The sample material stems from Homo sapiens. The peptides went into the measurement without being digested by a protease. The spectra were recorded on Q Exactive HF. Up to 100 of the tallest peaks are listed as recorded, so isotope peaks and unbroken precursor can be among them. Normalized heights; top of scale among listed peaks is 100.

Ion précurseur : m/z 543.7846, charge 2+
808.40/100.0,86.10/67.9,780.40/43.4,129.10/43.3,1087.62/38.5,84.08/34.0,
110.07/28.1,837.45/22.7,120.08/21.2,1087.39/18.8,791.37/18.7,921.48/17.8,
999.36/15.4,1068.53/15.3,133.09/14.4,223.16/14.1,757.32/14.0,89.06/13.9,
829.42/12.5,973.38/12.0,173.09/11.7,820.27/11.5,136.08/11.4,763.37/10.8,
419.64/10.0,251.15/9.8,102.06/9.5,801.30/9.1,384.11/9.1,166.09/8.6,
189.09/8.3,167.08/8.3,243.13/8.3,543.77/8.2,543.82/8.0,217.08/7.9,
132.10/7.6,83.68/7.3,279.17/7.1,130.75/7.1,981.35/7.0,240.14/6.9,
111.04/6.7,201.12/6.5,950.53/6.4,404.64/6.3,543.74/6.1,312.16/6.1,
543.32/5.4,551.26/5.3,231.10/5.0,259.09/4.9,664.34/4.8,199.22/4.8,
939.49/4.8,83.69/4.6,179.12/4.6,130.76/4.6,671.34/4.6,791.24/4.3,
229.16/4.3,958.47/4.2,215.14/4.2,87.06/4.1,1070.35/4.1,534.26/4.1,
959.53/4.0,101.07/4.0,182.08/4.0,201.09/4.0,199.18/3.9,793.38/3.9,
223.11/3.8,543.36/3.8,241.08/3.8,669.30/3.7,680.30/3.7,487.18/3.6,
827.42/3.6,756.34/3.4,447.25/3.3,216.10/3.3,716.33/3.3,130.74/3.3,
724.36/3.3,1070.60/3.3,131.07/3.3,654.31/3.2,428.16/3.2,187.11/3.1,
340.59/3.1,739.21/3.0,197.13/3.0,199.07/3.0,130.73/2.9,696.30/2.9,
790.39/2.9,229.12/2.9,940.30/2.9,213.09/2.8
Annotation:
| m/z | ion |
|---|---|
| 166.09 | y1 |
| 279.17 | y2 |
| 716.33 | y6 |
| 829.42 | y7 |
| 958.47 | y8 |
| 671.34 | b6 |
| 808.40 | b7 |
| 921.48 | b8 |
| 240.14 | b2-H2O |
| 654.31 | b6-NH3 |
| 790.39 | b7-H2O |
| 791.37 | b7-NH3 |
| 780.40 | a7 |
| 84.08 | immonium K-NH3 |
| 86.10 | immonium L/I |
| 87.06 | immonium N |
| 102.06 | immonium E |
| 110.07 | immonium H |
| 120.08 | immonium F |
Leading candidate: KEIENGHIF
Estimated confidence: almost certain
Could also be: none in contention
PTMs: none
Molecular formula: C49H75N13O15
Precursor error: +3.8 ppm
Protein: Cullin-3 (CUL3, Q13618)
Position in protein: 651-659
Taxon: Homo sapiens
Residues whose order the peaks leave open: E4-G6